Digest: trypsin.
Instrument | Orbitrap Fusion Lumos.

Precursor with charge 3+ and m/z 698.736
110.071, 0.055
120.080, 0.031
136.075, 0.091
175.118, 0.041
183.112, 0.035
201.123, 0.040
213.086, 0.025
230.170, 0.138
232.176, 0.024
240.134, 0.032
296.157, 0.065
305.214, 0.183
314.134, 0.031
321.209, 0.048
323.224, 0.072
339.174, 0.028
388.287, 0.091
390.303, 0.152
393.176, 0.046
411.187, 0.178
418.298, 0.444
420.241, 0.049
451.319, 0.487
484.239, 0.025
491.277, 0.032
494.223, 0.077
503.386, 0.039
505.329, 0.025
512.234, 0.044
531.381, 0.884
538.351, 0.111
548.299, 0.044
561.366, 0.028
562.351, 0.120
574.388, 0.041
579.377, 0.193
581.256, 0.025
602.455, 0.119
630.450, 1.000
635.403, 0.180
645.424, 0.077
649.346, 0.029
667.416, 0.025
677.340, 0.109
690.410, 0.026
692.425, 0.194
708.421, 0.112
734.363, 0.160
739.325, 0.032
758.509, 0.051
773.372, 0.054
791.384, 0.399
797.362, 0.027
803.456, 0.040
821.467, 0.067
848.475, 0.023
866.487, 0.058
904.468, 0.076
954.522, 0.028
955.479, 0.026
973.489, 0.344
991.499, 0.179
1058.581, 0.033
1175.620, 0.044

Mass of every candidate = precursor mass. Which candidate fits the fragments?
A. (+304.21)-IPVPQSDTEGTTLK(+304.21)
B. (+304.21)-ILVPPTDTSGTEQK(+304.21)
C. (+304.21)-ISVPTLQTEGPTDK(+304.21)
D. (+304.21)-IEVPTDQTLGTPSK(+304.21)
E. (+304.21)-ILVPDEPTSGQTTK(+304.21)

Choice B ((+304.21)-ILVPPTDTSGTEQK(+304.21)).

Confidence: 0.99
Fragment ions:
tag ion 305.214
int PTD 314.134
a1 390.303
int PPTD 411.187
b1 418.298
y1 451.319
a2 503.386
int PPTDT 512.234
b2 531.381
y2-H2O 561.366
y2-NH3 562.351
y2 579.377
a3 602.455
b3 630.450
y3-H2O 690.410
y3 708.421
y5-H2O 848.475
y5 866.487